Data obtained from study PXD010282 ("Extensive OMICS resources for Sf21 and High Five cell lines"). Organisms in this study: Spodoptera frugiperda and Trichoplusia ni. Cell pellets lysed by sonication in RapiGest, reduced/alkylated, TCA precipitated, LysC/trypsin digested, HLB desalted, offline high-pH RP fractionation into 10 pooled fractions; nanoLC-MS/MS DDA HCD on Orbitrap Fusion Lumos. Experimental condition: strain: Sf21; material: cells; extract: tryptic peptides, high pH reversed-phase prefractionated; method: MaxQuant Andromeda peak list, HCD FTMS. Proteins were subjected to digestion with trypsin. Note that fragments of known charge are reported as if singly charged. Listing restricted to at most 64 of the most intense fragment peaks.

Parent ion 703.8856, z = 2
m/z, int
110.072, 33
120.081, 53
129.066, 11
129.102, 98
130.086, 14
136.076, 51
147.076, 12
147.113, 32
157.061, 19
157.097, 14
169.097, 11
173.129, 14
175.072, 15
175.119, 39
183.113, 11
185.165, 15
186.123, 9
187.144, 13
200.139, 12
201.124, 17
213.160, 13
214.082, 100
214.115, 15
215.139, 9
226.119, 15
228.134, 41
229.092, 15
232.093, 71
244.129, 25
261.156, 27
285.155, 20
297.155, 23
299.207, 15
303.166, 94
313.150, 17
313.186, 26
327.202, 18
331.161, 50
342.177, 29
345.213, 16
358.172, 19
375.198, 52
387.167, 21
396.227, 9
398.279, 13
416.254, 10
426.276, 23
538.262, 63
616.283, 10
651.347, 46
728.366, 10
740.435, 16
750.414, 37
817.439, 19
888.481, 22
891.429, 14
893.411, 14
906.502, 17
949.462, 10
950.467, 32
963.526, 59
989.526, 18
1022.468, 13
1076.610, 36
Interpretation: SSGVLGGVVLYNNK
Estimated probability: 99%
Also possible: none
Molecular formula: C62H103N17O20 | Calculated monoisotopic mass: 1405.7565 Da | Precursor mass error: +0.1 ppm | Explained intensity: 64% | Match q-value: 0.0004 | Protein: SFRICE_013846 (LOC118269318, A0A2H1WTM8) | Residues: 176-189 | Protein's organism: Spodoptera frugiperda | Residues whose order the peaks leave open: G7-V8
Fragment matches: b3-H2O = 214.082, y1-H2O = 129.102, a4 = 303.166, b3 = 232.093, y4 = 538.262, y9 = 963.526, y3 = 375.198, imm(Y) = 136.076, b4 = 331.161, y5 = 651.347, internal-LGG = 228.134, y6 = 750.414, y10 = 1076.610, y1 = 147.113, y2 = 261.156, internal-GGVV = 313.186, y2-NH3 = 244.129, y3-NH3 = 358.172, b2-H2O = 157.061, internal-GVLG = 327.202, y8 = 906.502, b4-H2O = 313.150, internal-VL-CO = 185.165, internal-NN = 229.092, b2 = 175.072, y1-NH3 = 130.086, internal-GV = 157.097, internal-VL = 213.160, a2 = 147.076